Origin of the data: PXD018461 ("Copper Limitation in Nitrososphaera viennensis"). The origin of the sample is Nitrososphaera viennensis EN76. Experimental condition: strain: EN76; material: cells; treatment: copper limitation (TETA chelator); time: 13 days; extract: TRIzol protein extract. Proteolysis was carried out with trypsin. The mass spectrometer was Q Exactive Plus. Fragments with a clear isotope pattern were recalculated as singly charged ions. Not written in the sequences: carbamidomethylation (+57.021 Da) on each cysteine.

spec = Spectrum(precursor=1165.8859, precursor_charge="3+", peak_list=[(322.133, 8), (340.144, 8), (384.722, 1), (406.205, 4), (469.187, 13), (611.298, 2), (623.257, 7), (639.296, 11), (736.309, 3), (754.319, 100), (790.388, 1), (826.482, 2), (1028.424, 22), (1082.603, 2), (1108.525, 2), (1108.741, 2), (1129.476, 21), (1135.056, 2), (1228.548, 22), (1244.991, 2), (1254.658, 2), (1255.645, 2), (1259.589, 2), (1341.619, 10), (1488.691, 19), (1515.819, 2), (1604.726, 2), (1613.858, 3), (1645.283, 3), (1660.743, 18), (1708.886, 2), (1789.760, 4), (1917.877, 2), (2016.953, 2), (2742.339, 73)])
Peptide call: HAMEGIDPKFPEKVQQGDFLVTGSNFGCGSSR [highly likely]
Mods: only the fixed ones; Chemical formula: C151H231N43O49S2; Explained intensity: 90%; From protein: 3-isopropylmalate dehydratase small subunit (leuD2, A0A060HL52); Taxon: Nitrososphaera viennensis; Neutral mass: 3494.636 Da; Residues whose order the peaks leave open: H1-M3, G5-I6, P8-Q16, G17-D18, G23-F26, G27-C28, G29-R32
Fragment matches:
ion	m/z
b(7)+	754.319
y(25)+	2742.339
y(12)+	1228.548
y(10)+	1028.424
y(11)+	1129.476
y(14)+	1488.691
y(16)+	1660.743
b(4)+	469.187
b(6)+	639.296
y(13)+	1341.619
b(3)+	340.144
b(3)-H2O+	322.133
y(6)+	623.257
y(4)+	406.205
b(7)-H2O+	736.309
b(10)-H2O+	1108.525
a(6)+	611.298